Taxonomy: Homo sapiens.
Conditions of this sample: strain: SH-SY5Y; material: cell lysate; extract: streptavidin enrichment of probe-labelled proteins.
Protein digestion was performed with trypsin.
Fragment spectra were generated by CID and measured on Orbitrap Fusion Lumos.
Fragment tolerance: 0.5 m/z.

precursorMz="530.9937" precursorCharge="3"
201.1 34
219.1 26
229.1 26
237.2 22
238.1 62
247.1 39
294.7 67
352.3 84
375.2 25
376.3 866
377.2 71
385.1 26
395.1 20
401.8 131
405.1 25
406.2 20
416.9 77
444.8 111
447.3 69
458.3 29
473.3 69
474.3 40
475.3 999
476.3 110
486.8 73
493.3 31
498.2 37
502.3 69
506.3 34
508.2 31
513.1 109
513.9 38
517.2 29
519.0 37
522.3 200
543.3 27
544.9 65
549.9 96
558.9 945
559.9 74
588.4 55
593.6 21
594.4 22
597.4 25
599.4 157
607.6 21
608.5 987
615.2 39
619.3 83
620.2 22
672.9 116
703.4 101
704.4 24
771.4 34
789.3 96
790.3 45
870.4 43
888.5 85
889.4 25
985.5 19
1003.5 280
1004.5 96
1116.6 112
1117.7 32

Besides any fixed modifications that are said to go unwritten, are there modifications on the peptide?
Yes, it bears a TMT 6/10/11-plex tag on K13.

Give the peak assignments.
y1 +K(+229.16): 376.3
y2 +V: 475.3
y2^2+: 238.1
y3 +I: 588.4
y3^2+: 294.7
y4 +D: 703.4
y4^2+: 352.3
y5^2+ +V: 401.8
y7^2+ +GL: 486.8
y8^2+ +L: 543.3
y11^2+ +SAT: 672.9
b2 +VF: 247.1
b4 +SA: 405.1
b5 +T: 506.3
b6 +L: 619.3
b8 +GL: 789.3
b9 +V: 888.5
b9^2+: 444.8
b10 +D: 1003.5
b10^2+: 502.3
b11 +I: 1116.6
b11^2+: 558.9
b12^2+ +V: 608.5
b2-18: 229.1
b8-18: 771.4
b9-18: 870.4
b10-18: 985.5
b11-18^2+: 549.9
b12-18^2+: 599.4
a2: 219.1
y2 isotope: 476.3
b6 isotope: 620.2
y4 isotope: 704.4
b8 isotope: 790.3
b9 isotope: 889.4
b10 isotope: 1004.5
b11 isotope: 1117.7

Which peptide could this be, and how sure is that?
VFSATLGLVDIVK(+229.16)
Confidence in the match: confident, 99%

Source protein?
Poly [ADP-ribose] polymerase 1 (PARP1, P09874), residues 552 to 564.

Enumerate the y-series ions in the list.
y1, y2, y3, y4, y5, y7, y8 and y11.